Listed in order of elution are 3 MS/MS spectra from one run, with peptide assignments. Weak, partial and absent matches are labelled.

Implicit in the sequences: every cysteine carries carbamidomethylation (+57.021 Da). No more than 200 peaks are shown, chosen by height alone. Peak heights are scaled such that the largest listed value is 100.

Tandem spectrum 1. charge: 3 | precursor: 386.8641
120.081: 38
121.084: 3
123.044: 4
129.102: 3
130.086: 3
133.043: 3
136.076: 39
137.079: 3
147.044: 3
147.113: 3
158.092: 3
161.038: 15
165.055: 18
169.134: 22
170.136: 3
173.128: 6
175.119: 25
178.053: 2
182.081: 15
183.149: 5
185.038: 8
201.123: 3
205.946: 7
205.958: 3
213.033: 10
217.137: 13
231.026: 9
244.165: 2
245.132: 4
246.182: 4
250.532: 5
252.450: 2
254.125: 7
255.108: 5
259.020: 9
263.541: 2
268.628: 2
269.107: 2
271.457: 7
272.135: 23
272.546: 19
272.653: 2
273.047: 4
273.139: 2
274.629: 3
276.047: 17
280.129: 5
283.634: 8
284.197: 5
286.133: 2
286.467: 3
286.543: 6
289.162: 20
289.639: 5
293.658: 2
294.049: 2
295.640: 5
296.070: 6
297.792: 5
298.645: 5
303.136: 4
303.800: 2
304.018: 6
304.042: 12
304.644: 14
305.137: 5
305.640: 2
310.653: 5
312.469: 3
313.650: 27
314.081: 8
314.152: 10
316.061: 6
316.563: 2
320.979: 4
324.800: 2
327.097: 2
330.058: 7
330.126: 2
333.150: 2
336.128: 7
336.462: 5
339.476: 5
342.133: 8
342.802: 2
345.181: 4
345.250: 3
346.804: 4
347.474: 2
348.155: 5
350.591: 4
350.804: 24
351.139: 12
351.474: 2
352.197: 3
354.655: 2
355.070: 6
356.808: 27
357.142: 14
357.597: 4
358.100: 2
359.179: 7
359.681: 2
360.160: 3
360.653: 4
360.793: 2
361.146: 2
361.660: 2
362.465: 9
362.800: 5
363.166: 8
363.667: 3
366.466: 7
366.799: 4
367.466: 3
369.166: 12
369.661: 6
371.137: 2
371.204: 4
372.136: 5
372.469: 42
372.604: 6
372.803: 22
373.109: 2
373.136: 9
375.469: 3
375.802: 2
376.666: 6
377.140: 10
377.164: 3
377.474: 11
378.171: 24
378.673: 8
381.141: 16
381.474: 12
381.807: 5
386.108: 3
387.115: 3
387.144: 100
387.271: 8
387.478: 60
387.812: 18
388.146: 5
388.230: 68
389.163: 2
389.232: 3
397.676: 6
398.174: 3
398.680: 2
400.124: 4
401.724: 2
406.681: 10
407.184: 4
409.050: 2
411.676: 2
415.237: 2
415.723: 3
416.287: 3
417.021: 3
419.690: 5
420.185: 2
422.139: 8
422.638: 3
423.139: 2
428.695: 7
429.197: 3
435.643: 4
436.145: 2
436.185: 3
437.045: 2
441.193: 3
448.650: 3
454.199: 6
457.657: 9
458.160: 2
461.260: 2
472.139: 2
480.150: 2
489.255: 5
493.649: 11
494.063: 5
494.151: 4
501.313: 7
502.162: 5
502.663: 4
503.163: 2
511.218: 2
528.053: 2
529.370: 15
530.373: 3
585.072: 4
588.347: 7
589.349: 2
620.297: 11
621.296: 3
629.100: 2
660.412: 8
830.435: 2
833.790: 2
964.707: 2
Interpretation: LTHHMPLFY - possible, 40%
Peak labels: 120.081 [imm. F], 121.084 [imm. F 13C], 136.076 [imm. Y], 137.079 [imm. Y 13C], 182.081 [y1], 245.132 [b4^2+], 310.653 [b5^2+], 352.197 [b3], 359.179 [b6^2+], 359.681 [b6^2+ 13C], 415.723 [b7^2+], 461.260 [a4], 489.255 [b4], 620.297 [b5], 621.296 [b5 13C], 830.435 [b7]

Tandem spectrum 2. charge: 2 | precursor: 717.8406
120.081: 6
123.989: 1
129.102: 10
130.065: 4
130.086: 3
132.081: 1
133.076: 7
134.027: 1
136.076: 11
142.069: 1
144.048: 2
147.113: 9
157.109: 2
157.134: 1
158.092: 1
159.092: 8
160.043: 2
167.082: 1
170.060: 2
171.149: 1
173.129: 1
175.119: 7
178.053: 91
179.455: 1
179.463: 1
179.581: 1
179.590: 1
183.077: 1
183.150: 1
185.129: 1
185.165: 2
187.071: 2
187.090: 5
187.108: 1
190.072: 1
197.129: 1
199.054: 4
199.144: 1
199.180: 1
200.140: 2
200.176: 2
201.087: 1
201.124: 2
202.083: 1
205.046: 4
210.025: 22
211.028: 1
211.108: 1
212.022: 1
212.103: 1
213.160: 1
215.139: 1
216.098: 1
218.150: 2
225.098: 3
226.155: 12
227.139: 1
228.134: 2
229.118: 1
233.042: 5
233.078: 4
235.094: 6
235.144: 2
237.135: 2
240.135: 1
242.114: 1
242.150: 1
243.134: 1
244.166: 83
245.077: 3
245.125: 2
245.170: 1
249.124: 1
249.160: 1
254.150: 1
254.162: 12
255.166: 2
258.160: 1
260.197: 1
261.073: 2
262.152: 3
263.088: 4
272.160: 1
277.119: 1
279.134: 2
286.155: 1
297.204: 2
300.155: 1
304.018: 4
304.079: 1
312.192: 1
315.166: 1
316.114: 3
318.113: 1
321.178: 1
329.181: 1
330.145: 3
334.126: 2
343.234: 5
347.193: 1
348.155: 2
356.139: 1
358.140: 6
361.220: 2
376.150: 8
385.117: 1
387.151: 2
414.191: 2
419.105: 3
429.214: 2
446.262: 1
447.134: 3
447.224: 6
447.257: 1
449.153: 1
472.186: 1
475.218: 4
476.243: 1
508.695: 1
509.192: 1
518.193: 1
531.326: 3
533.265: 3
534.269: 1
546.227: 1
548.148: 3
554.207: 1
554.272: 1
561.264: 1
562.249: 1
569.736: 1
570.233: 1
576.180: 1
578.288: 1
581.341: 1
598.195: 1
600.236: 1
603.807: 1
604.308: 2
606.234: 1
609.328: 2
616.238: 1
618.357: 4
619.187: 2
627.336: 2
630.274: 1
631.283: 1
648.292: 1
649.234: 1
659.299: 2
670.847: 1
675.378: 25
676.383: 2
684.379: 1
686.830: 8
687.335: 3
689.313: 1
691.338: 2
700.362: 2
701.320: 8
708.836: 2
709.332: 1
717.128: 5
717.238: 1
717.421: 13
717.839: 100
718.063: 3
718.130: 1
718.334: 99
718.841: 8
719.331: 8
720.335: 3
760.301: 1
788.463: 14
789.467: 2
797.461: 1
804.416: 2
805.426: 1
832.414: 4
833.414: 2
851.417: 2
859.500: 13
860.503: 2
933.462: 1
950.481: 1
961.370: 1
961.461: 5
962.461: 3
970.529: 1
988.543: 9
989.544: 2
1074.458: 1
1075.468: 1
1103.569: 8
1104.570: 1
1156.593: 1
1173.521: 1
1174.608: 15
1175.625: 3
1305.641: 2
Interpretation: not identified

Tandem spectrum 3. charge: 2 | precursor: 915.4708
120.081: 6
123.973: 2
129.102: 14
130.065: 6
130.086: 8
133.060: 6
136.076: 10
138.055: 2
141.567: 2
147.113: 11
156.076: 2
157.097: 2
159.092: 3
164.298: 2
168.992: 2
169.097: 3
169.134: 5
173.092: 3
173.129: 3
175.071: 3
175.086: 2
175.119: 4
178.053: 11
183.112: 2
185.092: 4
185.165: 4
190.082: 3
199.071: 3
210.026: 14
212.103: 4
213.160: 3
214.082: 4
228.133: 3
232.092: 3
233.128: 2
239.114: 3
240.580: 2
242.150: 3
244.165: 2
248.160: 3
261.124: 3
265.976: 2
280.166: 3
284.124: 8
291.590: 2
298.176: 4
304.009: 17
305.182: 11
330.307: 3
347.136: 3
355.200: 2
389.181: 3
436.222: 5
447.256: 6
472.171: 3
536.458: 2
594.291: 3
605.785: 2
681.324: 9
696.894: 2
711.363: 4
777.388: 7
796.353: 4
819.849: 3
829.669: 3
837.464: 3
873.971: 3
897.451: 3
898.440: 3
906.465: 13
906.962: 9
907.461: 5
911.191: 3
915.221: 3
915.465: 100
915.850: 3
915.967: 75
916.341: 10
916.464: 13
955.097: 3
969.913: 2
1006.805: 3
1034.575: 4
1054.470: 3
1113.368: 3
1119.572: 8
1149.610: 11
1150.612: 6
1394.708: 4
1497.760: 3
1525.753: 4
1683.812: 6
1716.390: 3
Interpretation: CLAN(-17.03)LRPLLDSGTMGTK - likely, 70%
Peak labels: 129.102 [y1-H2O], 130.086 [y1-NH3], 147.113 [y1], 248.160 [y2], 305.182 [y3], 347.136 [int. GTMG], 436.222 [y4], 594.291 [y6], 681.324 [y7], 711.363 [b6], 796.353 [y8], 906.465 [parent-H2O^2+], 906.962 [parent-H2O^2+ 13C], 907.461 [parent-H2O^2+ 13C2], 915.465 [parent^2+], 915.967 [parent^2+ 13C], 916.464 [parent^2+ 13C2], 1034.575 [b9], 1119.572 [y11], 1149.610 [b10], 1150.612 [b10 13C], 1394.708 [b13], 1497.760 [a14], 1525.753 [b14], 1683.812 [b16]

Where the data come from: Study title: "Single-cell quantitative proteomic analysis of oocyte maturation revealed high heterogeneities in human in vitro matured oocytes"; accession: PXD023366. This one is from Homo sapiens. Conditions of this sample: material: oocyte (single cell); time: metaphase II; treatment: in vitro maturation. Peptides were generated by digestion with trypsin. Setup: Q Exactive HF, HCD.